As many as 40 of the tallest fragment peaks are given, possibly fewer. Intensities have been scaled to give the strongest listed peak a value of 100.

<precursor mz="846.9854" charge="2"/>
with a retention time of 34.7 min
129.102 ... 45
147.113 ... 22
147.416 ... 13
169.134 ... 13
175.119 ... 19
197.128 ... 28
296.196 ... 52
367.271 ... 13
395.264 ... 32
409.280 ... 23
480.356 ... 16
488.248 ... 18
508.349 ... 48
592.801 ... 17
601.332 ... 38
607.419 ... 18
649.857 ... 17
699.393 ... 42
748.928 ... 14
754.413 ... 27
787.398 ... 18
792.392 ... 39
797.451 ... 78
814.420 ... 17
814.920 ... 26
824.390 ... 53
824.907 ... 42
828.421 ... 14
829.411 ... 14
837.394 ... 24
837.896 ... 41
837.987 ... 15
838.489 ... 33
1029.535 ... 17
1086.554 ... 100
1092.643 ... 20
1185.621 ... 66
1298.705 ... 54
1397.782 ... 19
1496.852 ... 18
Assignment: VPVVLVGNKADLSPER (0.99)
Modified residues: none | Elemental formula: C75H129N21O23 | Theoretical neutral mass: 1691.9570 Da | Precursor mass error: -0.5 ppm | Backbone bonds with an ion: 11 of 15 | Measured neutral mass: 1691.956 Da
Ions assigned:
ion	m/z
a2	169.13
y1	175.12
b2	197.13
b3	296.20
a4	367.27
b4	395.26
int PVVL	409.28
a5	480.36
y4	488.25
b5	508.35
y5	601.33
b6	607.42
y12++	649.86
y13++	699.39
y14++	748.93
y7	787.40
y15++	797.45
precursor-H2O++	837.99
y9	1029.54
y10	1086.55
b11	1092.64
y11	1185.62
y12	1298.71
y13	1397.78
y14	1496.85

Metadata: The sample: run type: standard. Precursors were fragmented using HCD. The peptides are synthetic standards.